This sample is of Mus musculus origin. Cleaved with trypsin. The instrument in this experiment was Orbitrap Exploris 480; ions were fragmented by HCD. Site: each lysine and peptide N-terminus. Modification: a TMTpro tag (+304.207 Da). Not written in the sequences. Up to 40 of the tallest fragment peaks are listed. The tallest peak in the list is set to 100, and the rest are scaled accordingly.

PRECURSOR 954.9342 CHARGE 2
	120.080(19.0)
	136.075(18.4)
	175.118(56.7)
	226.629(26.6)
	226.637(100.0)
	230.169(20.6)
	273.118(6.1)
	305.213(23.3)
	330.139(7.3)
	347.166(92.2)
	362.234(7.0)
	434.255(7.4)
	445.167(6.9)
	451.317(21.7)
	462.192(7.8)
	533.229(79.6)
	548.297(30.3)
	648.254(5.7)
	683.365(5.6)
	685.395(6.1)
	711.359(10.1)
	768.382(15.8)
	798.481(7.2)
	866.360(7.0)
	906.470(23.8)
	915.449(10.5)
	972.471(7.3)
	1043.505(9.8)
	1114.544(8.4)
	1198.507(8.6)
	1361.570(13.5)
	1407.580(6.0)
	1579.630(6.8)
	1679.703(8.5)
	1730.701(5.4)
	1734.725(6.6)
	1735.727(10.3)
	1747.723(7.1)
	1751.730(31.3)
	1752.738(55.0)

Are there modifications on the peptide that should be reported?
None to report.

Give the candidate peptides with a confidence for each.
#1 GGEYGFGAAFDADGDR - 99%

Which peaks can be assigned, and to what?
120.08	Imm-F
136.08	Imm-Y
175.12	y1
273.12	y2-NH3
305.21	whole tag
330.14	y3-NH3
347.17	y3
362.23	b1
445.17	y4-NH3
462.19	y4
533.23	y5
548.30	b3
648.25	y6
683.37	a4
711.36	b4
768.38	b5
866.36	y8
915.45	b6
972.47	b7
1043.51	b8
1114.54	b9
1198.51	y12
1361.57	y13

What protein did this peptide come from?
Phosphoglucomutase-like protein 5 (Pgm5, Q8BZF8), residues 283 to 298.